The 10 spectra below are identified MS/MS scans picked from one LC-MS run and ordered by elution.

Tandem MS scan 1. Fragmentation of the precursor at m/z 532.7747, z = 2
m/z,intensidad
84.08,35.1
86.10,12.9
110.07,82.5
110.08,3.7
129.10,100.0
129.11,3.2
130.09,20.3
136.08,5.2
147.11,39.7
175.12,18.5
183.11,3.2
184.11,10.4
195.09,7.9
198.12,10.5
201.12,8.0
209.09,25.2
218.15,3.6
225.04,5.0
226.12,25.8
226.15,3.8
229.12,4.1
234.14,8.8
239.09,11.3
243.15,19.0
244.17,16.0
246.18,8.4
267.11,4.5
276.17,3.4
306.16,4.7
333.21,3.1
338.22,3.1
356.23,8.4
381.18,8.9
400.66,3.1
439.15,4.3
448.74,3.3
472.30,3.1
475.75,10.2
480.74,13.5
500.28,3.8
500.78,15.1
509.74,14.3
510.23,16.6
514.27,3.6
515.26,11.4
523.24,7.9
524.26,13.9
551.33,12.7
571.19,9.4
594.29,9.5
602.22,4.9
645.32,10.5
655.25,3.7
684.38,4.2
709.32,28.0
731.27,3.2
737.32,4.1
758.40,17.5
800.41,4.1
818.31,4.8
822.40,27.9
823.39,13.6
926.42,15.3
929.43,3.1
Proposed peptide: NKLDNVM[Oxidation]SK (confidence 99%)
Calculated monoisotopic mass: 1063.5332 Da | Precursor mass error: +1.6 ppm | Bond coverage: 7 of 8 | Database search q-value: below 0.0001 | From protein: Microtubule-actin cross-linking factor 1 (A0A7M7Q4I4) | Measured neutral mass: 1063.535 Da
Fragment ions:
m/z 147.11: y1
m/z 234.14: y2
m/z 381.18: y3
m/z 594.29: y5
m/z 709.32: y6
m/z 822.40: y7
m/z 475.75: y8++
m/z 243.15: b2
m/z 356.23: b3
m/z 684.38: b6
m/z 129.10: y1-H2O
m/z 130.09: y1-NH3
m/z 645.32: y6-CH4SO
m/z 758.40: y7-CH4SO
m/z 226.12: b2-NH3
m/z 338.22: b3-H2O
m/z 500.78: precursor-CH4SO++
m/z 524.26: precursor-NH3++
m/z 84.08: Imm-K-NH3
m/z 86.10: Imm-L/I

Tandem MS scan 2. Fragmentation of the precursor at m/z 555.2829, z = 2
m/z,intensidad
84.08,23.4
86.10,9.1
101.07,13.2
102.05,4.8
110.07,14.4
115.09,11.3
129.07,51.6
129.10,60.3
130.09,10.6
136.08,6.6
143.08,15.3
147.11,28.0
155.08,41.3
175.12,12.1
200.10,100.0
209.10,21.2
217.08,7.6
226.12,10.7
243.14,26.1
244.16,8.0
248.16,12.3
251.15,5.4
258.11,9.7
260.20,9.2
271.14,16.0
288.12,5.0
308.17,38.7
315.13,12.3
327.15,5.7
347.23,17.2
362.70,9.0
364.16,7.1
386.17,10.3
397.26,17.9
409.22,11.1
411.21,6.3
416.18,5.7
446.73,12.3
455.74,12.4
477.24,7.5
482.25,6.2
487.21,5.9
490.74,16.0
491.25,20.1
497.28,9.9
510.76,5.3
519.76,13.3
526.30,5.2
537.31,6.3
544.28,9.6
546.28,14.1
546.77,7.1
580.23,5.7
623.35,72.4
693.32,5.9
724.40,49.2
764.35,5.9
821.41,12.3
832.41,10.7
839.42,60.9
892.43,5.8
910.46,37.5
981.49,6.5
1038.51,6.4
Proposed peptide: AGAADTPEHLK (confidence 99%)
Calculated monoisotopic mass: 1108.5513 Da | Precursor mass error: -0.0 ppm | Bond coverage: 10 of 10 | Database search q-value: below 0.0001 | Measured neutral mass: 1108.551 Da
Fragment ions:
m/z 147.11: y1
m/z 260.20: y2
m/z 397.26: y3
m/z 526.30: y4
m/z 623.35: y5
m/z 724.40: y6
m/z 362.70: y6++
m/z 839.42: y7
m/z 910.46: y8
m/z 455.74: y8++
m/z 491.25: y9++
m/z 519.76: y10++
m/z 129.07: b2
m/z 200.10: b3
m/z 271.14: b4
m/z 386.17: b5
m/z 487.21: b6
m/z 129.10: y1-H2O
m/z 130.09: y1-NH3
m/z 821.41: y7-H2O
m/z 411.21: y7-H2O++
m/z 446.73: y8-H2O++
m/z 482.25: y9-H2O++
m/z 510.76: y10-H2O++
m/z 101.07: a2
m/z 243.14: a4
m/z 546.28: precursor-H2O++
m/z 546.77: precursor-NH3++
m/z 115.09: int. AA-CO
m/z 143.08: int. AA
m/z 217.08: int. DT
m/z 251.15: int. HL
m/z 258.11: int. AAD
m/z 288.12: int. ADT
m/z 315.13: int. GAAD
m/z 364.16: int. PEH
m/z 477.24: int. PEHL
m/z 84.08: Imm-K-NH3
m/z 86.10: Imm-L/I
m/z 102.05: Imm-E
m/z 110.07: Imm-H

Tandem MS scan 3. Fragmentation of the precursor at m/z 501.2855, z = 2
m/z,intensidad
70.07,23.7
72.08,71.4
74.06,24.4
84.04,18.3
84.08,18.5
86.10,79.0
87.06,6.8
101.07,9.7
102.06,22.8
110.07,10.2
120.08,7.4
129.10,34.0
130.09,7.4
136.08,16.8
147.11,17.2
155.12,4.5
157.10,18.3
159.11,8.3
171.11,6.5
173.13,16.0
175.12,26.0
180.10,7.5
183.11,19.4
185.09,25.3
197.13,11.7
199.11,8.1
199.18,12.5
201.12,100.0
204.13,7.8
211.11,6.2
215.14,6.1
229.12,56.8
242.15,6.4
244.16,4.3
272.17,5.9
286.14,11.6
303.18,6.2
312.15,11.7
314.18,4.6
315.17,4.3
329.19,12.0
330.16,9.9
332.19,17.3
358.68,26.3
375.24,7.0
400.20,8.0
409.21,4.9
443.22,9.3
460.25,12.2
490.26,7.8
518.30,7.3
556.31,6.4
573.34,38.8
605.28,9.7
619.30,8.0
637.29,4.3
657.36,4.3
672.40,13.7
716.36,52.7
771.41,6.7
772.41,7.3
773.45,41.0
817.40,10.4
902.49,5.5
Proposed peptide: VETVLQQGK (confidence 99%)
Calculated monoisotopic mass: 1000.5553 Da | Precursor mass error: +1.1 ppm | Bond coverage: 8 of 8 | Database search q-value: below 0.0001 | From protein: Microtubule-actin cross-linking factor 1 (A0A7M7Q4I4) | Measured neutral mass: 1000.556 Da
Fragment ions:
m/z 147.11: y1
m/z 204.13: y2
m/z 332.19: y3
m/z 460.25: y4
m/z 573.34: y5
m/z 672.40: y6
m/z 773.45: y7
m/z 902.49: y8
m/z 229.12: b2
m/z 330.16: b3
m/z 129.10: y1-H2O
m/z 130.09: y1-NH3
m/z 315.17: y3-NH3
m/z 443.22: y4-NH3
m/z 211.11: b2-H2O
m/z 312.15: b3-H2O
m/z 201.12: a2
m/z 242.15: int. LQ
m/z 72.08: Imm-V
m/z 74.06: Imm-T
m/z 84.04: Imm-E-H2O
m/z 84.08: Imm-K-NH3
m/z 86.10: Imm-L/I
m/z 101.07: Imm-Q
m/z 102.06: Imm-E

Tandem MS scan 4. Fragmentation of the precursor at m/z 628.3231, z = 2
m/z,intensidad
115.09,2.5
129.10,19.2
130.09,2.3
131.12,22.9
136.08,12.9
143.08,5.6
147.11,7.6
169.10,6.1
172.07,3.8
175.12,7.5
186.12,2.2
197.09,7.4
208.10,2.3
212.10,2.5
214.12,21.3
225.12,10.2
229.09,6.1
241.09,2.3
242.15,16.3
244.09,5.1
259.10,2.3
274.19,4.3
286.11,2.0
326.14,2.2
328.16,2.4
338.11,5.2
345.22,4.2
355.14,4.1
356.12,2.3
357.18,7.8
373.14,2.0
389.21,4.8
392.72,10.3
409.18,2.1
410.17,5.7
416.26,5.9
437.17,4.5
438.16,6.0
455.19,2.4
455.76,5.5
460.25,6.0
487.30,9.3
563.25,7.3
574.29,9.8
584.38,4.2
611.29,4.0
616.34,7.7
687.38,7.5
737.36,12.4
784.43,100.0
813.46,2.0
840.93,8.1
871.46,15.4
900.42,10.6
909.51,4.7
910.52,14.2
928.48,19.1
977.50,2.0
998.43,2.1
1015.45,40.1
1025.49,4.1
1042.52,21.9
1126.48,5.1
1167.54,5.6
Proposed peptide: VNNGSPAEAAGLR (confidence 99%)
Calculated monoisotopic mass: 1254.6317 Da | Precursor mass error: -0.0 ppm | Bond coverage: 10 of 12 | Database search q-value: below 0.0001 | Measured neutral mass: 1254.632 Da
Fragment ions:
m/z 175.12: y1
m/z 345.22: y3
m/z 416.26: y4
m/z 487.30: y5
m/z 616.34: y6
m/z 687.38: y7
m/z 784.43: y8
m/z 392.72: y8++
m/z 871.46: y9
m/z 928.48: y10
m/z 1042.52: y11
m/z 214.12: b2
m/z 328.16: b3
m/z 1025.49: y11-NH3
m/z 197.09: b2-NH3
m/z 455.19: b5-NH3
m/z 186.12: a2
m/z 115.09: int. AA-CO
m/z 143.08: int. AA
m/z 169.10: int. PA
m/z 172.07: int. NG
m/z 229.09: int. NN
m/z 241.09: int. NGS-H2O
m/z 259.10: int. NGS
m/z 286.11: int. NNG
m/z 373.14: int. NNGS
Apparently also in the isolation window: LQDYYNANGAK (2+, m/z 628.80): y1 147.11, b2 242.15, b3 357.18, y4 389.21, y5 460.25, y6 574.29, y7 737.36, y8 900.42, y9 1015.45

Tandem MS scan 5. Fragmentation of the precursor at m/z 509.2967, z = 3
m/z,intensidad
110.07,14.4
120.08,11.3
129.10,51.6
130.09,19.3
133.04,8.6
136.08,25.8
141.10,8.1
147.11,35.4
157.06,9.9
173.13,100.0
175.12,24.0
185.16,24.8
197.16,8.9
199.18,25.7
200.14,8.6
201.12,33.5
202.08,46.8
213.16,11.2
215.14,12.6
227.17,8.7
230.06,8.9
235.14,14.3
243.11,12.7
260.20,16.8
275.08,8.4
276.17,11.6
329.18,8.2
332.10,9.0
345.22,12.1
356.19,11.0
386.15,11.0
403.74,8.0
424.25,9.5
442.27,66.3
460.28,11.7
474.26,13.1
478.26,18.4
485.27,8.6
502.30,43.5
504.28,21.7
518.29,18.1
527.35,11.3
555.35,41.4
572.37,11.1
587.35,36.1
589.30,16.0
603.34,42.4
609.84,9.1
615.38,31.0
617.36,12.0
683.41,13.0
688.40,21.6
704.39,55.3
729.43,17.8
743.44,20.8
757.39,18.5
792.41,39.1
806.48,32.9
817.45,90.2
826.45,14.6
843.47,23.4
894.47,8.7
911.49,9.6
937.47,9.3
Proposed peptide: KAELLQNNLNQIK (confidence 99%)
Calculated monoisotopic mass: 1524.8624 Da | Precursor mass error: +3.8 ppm | Bond coverage: 10 of 12 | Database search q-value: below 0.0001 | From protein: Alanine--tRNA ligase (A0A7M7QGL2) | Measured neutral mass: 1524.868 Da
Fragment ions:
m/z 147.11: y1
m/z 260.20: y2
m/z 502.30: y4
m/z 615.38: y5
m/z 729.43: y6
m/z 843.47: y7
m/z 200.14: b2
m/z 329.18: b3
m/z 442.27: b4
m/z 555.35: b5
m/z 683.41: b6
m/z 911.49: b8
m/z 129.10: y1-H2O
m/z 130.09: y1-NH3
m/z 485.27: y4-NH3
m/z 826.45: y7-NH3
m/z 424.25: b4-H2O
m/z 894.47: b8-NH3
m/z 504.28: b9-NH3++
m/z 527.35: a5
m/z 356.19: int. LQN

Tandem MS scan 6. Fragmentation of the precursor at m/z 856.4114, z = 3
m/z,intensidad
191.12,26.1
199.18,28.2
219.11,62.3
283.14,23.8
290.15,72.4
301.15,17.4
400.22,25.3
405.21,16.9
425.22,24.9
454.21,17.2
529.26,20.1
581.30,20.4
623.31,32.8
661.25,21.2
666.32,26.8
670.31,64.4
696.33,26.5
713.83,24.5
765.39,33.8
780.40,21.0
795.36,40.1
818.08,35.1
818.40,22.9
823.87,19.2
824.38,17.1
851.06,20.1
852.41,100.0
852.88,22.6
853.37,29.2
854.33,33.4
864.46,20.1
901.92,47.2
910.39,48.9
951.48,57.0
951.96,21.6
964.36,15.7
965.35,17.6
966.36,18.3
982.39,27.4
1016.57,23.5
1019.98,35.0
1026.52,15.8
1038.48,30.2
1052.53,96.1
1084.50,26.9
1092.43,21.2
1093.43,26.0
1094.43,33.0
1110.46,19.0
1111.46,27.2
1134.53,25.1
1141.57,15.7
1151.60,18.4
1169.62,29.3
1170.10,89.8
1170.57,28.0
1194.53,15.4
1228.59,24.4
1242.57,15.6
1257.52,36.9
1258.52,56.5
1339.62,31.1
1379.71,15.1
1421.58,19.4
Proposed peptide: DGKVEHVVGGYSPGFKDGDFETAR (confidence 99%)
Calculated monoisotopic mass: 2566.2088 Da | Precursor mass error: +1.4 ppm | Bond coverage: 14 of 23 | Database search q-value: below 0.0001 | From protein: Thioredoxin domain-containing protein (A0A7M7LMU8) | Measured neutral mass: 2566.212 Da
Fragment ions:
m/z 623.31: y5
m/z 795.36: y7
m/z 910.39: y8
m/z 1038.48: y9
m/z 1242.57: y11
m/z 1339.62: y12
m/z 670.31: y12++
m/z 713.83: y13++
m/z 823.87: y15++
m/z 901.92: y17++
m/z 1019.98: y19++
m/z 1084.50: y20++
m/z 301.15: b3
m/z 400.22: b4
m/z 529.26: b5
m/z 666.32: b6
m/z 765.39: b7
m/z 864.46: b8
m/z 1141.57: b11
m/z 1228.59: b12
m/z 283.14: b3-H2O

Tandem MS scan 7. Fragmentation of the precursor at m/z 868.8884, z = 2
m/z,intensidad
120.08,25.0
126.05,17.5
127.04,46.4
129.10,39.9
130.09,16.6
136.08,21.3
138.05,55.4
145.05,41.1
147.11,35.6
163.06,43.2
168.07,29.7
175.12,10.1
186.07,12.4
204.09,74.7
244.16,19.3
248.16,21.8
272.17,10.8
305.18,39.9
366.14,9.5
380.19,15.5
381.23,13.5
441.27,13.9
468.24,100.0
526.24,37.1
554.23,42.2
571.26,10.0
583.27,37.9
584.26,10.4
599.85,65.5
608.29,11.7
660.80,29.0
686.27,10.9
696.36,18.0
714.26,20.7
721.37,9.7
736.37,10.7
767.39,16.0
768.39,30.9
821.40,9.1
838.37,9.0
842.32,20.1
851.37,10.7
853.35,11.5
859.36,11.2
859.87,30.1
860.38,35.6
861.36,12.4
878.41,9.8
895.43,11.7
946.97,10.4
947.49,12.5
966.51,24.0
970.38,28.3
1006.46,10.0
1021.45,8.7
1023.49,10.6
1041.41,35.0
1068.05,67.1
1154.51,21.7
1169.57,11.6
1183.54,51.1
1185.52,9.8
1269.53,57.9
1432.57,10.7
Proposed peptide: [Gln->pyro-Glu]-QGTFHC[Carbamidomethyl]QQALDYGTK (confidence 99%)
Calculated monoisotopic mass: 1735.7624 Da | Precursor mass error: -0.1 ppm | Bond coverage: 11 of 14 | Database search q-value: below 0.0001 | From protein: Succinate--CoA ligase [ADP/GDP-forming] subunit alpha, mitochondrial (A0A7M7IVN7) | Measured neutral mass: 1735.762 Da
Fragment ions:
m/z 147.11: y1
m/z 248.16: y2
m/z 305.18: y3
m/z 468.24: y4
m/z 583.27: y5
m/z 696.36: y6
m/z 767.39: y7
m/z 1183.54: y10
m/z 660.80: y11++
m/z 554.23: b5
m/z 714.26: b6
m/z 842.32: b7
m/z 970.38: b8
m/z 1041.41: b9
m/z 1154.51: b10
m/z 1269.53: b11
m/z 129.10: y1-H2O
m/z 130.09: y1-NH3
m/z 878.41: y8-NH3
m/z 526.24: a5
m/z 686.27: a6
m/z 859.87: precursor-H2O++
m/z 860.38: precursor-NH3++
m/z 120.08: Imm-F
m/z 136.08: Imm-Y

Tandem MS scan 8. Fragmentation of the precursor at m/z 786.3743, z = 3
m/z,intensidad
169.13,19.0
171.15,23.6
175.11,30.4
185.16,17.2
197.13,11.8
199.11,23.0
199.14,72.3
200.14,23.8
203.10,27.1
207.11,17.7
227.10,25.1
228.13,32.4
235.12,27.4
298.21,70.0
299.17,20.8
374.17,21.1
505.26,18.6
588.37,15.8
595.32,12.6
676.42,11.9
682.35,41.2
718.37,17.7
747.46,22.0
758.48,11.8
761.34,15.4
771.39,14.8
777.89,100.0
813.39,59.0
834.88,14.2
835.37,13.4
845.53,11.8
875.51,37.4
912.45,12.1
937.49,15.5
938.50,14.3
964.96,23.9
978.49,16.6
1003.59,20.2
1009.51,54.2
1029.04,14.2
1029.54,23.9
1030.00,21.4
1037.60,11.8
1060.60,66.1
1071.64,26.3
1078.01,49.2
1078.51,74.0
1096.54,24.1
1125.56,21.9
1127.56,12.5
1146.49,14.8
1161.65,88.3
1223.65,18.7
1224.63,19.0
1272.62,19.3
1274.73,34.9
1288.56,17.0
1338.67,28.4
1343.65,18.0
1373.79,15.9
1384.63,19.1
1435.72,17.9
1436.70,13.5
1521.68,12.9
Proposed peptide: TTPEFIFHC[Carbamidomethyl]QSPVMSTTFAR (confidence 99%)
Calculated monoisotopic mass: 2356.0980 Da | Precursor mass error: +1.3 ppm | Bond coverage: 11 of 19 | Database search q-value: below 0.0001 | From protein: Cytoplasmic dynein 1 intermediate chain (100122948, A0A7M7IMQ9) | Measured neutral mass: 2356.101 Da
Fragment ions:
m/z 595.32: y5
m/z 682.35: y6
m/z 813.39: y7
m/z 912.45: y8
m/z 1009.51: y9
m/z 505.26: y9++
m/z 1096.54: y10
m/z 1384.63: y12
m/z 1521.68: y13
m/z 761.34: y13++
m/z 834.88: y14++
m/z 964.96: y16++
m/z 1078.01: y18++
m/z 203.10: b2
m/z 175.11: a2
m/z 374.17: int. PEF
m/z 771.39: int. PEFIFH
m/z 1078.51: y18++ iso1
Apparently also in the isolation window: VVVITGGTSGIGLSIAK (2+, m/z 786.47): b2 199.14, b3 298.21, y6 588.37, y8 758.48, y12 1060.60, y13 1161.65, y14 1274.73

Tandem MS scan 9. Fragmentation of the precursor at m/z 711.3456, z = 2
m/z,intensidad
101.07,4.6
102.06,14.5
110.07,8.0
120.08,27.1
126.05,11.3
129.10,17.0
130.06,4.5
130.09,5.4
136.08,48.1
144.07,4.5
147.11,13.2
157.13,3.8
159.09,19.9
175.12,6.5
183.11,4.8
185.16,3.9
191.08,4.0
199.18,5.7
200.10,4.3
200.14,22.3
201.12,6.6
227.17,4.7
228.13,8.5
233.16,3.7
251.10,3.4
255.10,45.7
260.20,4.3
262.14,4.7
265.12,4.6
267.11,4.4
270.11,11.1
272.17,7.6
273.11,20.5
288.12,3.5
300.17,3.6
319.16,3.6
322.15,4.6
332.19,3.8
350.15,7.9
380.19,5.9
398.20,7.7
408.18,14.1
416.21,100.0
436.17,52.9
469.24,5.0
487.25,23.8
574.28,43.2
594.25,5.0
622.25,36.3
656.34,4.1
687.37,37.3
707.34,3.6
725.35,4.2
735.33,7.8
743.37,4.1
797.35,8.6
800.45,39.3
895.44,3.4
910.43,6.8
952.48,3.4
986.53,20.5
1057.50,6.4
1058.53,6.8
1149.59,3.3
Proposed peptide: [Acetyl]-TEYWLISAPGDK (confidence 90%)
Calculated monoisotopic mass: 1420.6874 Da | Precursor mass error: -7.6 ppm | Bond coverage: 11 of 11 | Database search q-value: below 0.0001 | Measured neutral mass: 1420.677 Da
Fragment ions:
m/z 147.11: y1
m/z 262.14: y2
m/z 319.16: y3
m/z 416.21: y4
m/z 487.25: y5
m/z 574.28: y6
m/z 687.37: y7
m/z 800.45: y8
m/z 986.53: y9
m/z 1149.59: y10
m/z 144.07: b1
m/z 273.11: b2
m/z 436.17: b3
m/z 622.25: b4
m/z 735.33: b5
m/z 129.10: y1-H2O
m/z 130.09: y1-NH3
m/z 398.20: y4-H2O
m/z 469.24: y5-H2O
m/z 255.10: b2-H2O
m/z 408.18: a3
m/z 594.25: a4
m/z 183.11: int. IS-H2O
m/z 199.18: int. LI-CO
m/z 201.12: int. IS
m/z 227.17: int. LI
m/z 270.11: int. PGD
m/z 272.17: int. WL-CO
m/z 300.17: int. WL
m/z 322.15: int. YW-CO
m/z 350.15: int. YW
m/z 102.06: Imm-E
m/z 136.08: Imm-Y
m/z 159.09: Imm-W

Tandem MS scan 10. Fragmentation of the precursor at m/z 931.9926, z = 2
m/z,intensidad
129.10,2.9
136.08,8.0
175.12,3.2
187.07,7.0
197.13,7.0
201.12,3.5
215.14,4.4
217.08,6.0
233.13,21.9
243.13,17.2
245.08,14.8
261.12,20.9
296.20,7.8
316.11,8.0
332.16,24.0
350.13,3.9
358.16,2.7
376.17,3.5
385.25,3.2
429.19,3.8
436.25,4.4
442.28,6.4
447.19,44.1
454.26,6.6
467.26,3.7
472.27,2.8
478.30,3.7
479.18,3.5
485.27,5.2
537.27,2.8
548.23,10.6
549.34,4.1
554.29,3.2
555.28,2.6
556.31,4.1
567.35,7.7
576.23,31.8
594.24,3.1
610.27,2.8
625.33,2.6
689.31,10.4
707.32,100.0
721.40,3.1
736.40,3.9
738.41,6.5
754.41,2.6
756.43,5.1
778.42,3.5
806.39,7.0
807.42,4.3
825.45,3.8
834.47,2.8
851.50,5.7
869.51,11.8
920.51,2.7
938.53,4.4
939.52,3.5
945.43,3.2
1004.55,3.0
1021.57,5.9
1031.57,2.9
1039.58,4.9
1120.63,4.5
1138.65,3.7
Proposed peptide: LTVASIGNLSTVPYADEL (confidence 99%)
Calculated monoisotopic mass: 1861.9673 Da | Precursor mass error: +1.8 ppm | Bond coverage: 9 of 17 | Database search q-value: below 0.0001 | From protein: Cytochrome b-c1 complex subunit 2, mitochondrial (100124277, A0A7M6UFT2) | Measured neutral mass: 1861.971 Da
Fragment ions:
m/z 376.17: y3
m/z 610.27: y5
m/z 707.32: y6
m/z 806.39: y7
m/z 215.14: b2
m/z 385.25: b4
m/z 472.27: b5
m/z 756.43: b8
m/z 869.51: b9
m/z 243.13: y2-H2O
m/z 358.16: y3-H2O
m/z 429.19: y4-H2O
m/z 689.31: y6-H2O
m/z 197.13: b2-H2O
m/z 296.20: b3-H2O
m/z 454.26: b5-H2O
m/z 567.35: b6-H2O
m/z 738.41: b8-H2O
m/z 851.50: b9-H2O
m/z 938.53: b10-H2O
m/z 939.52: b10-NH3
m/z 1039.58: b11-H2O
m/z 1138.65: b12-H2O
m/z 187.07: int. AD
m/z 201.12: int. TV
m/z 217.08: int. DE-CO
m/z 233.13: int. PY-CO
m/z 245.08: int. DE
m/z 261.12: int. PY
m/z 316.11: int. ADE
m/z 332.16: int. PYA
m/z 350.13: int. YAD
m/z 447.19: int. PYAD
m/z 576.23: int. PYADE
m/z 136.08: Imm-Y

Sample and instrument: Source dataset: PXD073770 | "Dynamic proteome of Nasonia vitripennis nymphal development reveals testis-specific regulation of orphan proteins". The sample analysed here came from Nasonia vitripennis. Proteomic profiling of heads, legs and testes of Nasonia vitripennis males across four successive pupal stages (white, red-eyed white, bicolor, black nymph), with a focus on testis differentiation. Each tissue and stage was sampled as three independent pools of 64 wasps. Digestion was done with trypsin. Instrument used: Q Exactive HF.